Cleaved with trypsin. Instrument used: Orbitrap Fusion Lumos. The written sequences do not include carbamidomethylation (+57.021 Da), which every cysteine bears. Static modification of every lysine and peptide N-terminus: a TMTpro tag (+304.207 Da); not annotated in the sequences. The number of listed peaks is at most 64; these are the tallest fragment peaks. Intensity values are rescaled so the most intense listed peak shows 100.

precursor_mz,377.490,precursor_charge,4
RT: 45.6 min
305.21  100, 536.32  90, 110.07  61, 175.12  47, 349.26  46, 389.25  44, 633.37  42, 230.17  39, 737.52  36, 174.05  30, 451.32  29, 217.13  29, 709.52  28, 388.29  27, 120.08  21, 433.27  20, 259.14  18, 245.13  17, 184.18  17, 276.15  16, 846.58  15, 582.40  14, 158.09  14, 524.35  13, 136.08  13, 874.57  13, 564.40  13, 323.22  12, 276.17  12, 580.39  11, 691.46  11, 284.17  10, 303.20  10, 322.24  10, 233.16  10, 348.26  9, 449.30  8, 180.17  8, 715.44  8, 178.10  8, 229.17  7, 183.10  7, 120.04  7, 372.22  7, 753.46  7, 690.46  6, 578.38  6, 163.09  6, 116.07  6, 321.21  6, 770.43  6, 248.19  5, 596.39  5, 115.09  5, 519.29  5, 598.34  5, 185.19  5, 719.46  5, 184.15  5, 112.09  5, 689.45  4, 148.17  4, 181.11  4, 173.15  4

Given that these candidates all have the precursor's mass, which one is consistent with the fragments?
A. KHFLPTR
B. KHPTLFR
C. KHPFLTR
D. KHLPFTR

Answer: C

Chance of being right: 0.99
Labelled peaks: 110.07 immonium H, 112.09 immonium R-NH3, 120.08 immonium F, 158.09 y1-NH3, 175.12 y1, 217.13 internal-PF-CO, 245.13 internal-PF, 259.14 y2-NH3, 276.17 y2, 305.21 tag ion, 372.22 y3-NH3, 389.25 y3, 519.29 y4-NH3, 536.32 y4, 633.37 y5, 709.52 a1, 737.52 b1, 770.43 y6, 846.58 a2, 874.57 b2